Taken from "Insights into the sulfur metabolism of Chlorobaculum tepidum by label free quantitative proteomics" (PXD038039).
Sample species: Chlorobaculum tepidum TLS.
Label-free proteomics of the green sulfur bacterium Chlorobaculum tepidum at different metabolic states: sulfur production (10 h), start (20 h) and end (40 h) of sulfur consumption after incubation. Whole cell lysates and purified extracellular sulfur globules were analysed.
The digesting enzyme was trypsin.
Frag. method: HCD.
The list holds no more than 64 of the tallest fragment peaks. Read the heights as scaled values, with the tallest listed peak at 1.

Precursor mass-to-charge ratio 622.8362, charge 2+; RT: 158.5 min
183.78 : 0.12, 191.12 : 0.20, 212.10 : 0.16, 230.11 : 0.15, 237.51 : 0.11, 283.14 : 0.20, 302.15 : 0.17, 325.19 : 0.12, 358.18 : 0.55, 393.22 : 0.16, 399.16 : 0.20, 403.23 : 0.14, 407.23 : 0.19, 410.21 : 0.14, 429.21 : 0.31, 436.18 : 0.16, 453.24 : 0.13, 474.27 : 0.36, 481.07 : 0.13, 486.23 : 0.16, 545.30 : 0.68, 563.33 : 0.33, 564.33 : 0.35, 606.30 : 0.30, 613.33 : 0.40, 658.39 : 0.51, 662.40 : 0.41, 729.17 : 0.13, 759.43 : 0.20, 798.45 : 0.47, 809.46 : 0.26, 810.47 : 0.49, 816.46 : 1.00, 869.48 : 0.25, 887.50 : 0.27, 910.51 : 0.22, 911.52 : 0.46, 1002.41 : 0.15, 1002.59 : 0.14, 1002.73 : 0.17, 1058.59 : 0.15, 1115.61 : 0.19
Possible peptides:
* [Gln->pyro-Glu]-QVFAGTLAALDR, confident, 99%
Elemental formula: C56H89N15O17 | Calculated mass: 1243.6561 Da | Mass error: +1.4 ppm | Matched intensity: 46% | Bonds covered: 7 of 11 | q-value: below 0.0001 | Source protein: Endonuclease/exonuclease/phosphatase domain-containing protein (CT0957, Q8KDT7) | Protein's organism: Chlorobaculum tepidum | Precursor neutral mass: 1243.658 Da
Peaks accounted for:
y3	403.23
y4	474.27
y5	545.30
y6	658.39
y7	759.43
y8	816.46
y9	887.50
b3	358.18
b4	429.21
b5	486.23
y8-18	798.45
y9-18	869.48
int AGT-18	212.10
int AGT	230.11
Probable co-eluting peptide: QGFTFVGIAFR (2+, m/z 621.83): y3 393.22, y5 563.33, y6 662.40, y7 809.46, y8 910.51